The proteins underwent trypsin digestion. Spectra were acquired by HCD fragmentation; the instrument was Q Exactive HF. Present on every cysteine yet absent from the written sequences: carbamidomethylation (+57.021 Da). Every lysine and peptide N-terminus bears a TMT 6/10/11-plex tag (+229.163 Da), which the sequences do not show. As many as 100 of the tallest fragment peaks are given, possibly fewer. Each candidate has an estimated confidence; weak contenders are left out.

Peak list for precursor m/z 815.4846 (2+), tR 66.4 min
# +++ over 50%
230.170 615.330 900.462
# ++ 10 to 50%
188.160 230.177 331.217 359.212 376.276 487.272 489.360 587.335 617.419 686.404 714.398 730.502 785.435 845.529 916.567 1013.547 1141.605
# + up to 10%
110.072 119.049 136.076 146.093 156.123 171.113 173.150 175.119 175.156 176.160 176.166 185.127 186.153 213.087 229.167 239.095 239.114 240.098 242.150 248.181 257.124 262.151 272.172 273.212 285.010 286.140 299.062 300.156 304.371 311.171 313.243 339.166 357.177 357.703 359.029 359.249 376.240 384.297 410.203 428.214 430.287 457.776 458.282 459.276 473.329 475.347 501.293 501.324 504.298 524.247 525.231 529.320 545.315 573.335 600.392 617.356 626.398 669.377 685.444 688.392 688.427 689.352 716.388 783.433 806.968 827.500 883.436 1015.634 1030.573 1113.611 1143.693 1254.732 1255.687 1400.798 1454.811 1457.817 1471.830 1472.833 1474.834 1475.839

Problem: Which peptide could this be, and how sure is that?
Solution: EQQVADLQLK [confident, 99%]

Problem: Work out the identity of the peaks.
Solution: 230.170 -> cleaved tag, 900.462 -> b6, 615.330 -> b3, 376.276 -> y1, 359.212 -> b1, 730.502 -> y4, 487.272 -> b2, 489.360 -> y2, 714.398 -> b4, 331.217 -> a1, 587.335 -> a3, 916.567 -> y6, 1013.547 -> b7, 617.419 -> y3, 785.435 -> b5, 845.529 -> y5, 686.404 -> a4, 1141.605 -> b8, 459.276 -> a2, 1015.634 -> y7, 600.392 -> y3-NH3, 883.436 -> b6-NH3, 806.968 -> p-NH3²⁺, 257.124 -> QQ internal, 242.150 -> LQ internal, 1113.611 -> a8, 1143.693 -> y8, 286.140 -> VAD internal, 1254.732 -> y9-NH3, 428.214 -> ADLQ internal, 357.177 -> DLQ internal, 171.113 -> VA internal, 359.249 -> y1-NH3, 300.156 -> ADL internal

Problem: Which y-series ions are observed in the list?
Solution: y1, y2, y3, y4, y5, y6, y7 and y8.

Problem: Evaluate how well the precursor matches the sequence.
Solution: Expected m/z 815.4824; deviation +2.7 ppm.

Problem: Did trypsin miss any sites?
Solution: No site was missed.

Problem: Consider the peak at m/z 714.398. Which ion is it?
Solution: You are looking at b4 at m/z 714.398, which corresponds to the first 4 residues (EQQV), charge 1+.